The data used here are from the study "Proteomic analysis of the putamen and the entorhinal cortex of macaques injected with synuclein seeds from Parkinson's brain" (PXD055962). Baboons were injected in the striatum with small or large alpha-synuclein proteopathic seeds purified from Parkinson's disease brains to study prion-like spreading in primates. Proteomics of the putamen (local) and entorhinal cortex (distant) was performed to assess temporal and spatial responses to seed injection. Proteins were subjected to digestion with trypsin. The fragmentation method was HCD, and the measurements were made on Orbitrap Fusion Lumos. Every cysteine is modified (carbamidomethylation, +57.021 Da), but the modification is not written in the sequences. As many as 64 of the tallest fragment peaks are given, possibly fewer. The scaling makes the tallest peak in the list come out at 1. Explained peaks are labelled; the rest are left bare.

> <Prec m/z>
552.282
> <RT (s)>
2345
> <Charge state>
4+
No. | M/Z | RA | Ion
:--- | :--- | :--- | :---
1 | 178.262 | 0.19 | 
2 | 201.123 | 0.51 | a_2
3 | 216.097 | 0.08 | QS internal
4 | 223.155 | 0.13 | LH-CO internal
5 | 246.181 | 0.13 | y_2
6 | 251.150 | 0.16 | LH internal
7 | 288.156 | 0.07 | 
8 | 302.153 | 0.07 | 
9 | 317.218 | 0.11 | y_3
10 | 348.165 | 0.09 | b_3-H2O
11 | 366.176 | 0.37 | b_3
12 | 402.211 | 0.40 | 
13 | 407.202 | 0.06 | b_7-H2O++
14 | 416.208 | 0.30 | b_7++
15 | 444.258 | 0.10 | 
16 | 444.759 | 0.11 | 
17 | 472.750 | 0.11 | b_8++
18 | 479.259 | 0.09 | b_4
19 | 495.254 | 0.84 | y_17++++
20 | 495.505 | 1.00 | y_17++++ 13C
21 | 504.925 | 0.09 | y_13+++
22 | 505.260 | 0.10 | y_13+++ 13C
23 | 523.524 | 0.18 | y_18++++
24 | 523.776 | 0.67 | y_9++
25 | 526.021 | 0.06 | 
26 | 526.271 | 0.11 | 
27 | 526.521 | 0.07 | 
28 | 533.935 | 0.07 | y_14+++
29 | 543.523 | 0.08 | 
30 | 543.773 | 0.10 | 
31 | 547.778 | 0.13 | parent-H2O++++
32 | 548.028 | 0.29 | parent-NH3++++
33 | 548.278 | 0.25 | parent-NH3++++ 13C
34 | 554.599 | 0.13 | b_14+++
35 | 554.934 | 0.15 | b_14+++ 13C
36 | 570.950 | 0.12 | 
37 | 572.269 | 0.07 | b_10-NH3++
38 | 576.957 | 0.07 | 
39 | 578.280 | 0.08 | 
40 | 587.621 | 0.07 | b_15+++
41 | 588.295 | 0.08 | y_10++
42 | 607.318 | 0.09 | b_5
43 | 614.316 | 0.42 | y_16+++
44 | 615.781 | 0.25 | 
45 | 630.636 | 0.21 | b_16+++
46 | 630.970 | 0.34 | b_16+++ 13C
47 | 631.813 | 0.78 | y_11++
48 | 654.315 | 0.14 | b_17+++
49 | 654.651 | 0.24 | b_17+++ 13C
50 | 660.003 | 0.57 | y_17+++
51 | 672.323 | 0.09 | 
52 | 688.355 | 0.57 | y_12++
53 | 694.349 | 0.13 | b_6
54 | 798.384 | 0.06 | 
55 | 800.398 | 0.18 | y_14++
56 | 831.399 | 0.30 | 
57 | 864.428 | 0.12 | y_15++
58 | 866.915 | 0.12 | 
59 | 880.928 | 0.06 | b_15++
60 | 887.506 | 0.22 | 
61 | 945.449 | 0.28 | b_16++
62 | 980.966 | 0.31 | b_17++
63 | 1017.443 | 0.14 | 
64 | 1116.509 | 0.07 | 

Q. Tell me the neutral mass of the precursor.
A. (m/z − 1.00728) × 4 = 2205.099 Da.

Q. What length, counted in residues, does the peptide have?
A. A total of 19 residues.

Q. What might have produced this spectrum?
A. DLHIQSHISETRDEVEAVK
How sure: high